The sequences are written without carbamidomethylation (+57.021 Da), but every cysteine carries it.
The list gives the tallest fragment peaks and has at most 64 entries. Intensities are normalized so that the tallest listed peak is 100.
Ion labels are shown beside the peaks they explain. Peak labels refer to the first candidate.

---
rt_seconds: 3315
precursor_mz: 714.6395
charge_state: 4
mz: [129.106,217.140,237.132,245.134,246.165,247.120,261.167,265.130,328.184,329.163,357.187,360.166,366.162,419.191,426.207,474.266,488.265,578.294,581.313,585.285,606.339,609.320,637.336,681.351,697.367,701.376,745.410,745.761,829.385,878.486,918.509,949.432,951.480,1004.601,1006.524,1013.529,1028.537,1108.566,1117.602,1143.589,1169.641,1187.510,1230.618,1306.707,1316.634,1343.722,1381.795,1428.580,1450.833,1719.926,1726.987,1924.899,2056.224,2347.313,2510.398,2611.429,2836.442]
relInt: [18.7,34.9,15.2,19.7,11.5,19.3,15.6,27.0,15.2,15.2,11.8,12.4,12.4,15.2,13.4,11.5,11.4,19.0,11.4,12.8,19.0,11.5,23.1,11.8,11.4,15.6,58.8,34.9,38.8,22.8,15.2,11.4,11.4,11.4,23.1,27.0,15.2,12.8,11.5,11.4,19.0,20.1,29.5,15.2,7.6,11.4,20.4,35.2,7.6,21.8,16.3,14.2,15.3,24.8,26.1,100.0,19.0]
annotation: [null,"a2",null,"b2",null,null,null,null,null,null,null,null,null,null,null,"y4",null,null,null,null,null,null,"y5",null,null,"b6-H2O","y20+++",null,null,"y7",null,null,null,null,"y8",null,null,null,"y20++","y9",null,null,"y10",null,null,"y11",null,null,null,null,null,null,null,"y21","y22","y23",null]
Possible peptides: {"MLTYLPGRPIAEVAISHQQLYEIGR": "highly likely"}
Modified residues: none; Theoretical neutral mass: 2854.5164 Da; Error: +4.4 ppm; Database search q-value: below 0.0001; Species: Mus musculus; Neutral mass: 2854.529 Da; Stretches of unproven order: M1-L2, P6-A14, Q19-L20, E22-R25

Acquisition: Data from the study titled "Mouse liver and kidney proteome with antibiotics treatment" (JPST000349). The sample derives from Mus musculus. Conditions of this sample: material: kidney. The sample was digested using trypsin. Acquired on TripleTOF 5600.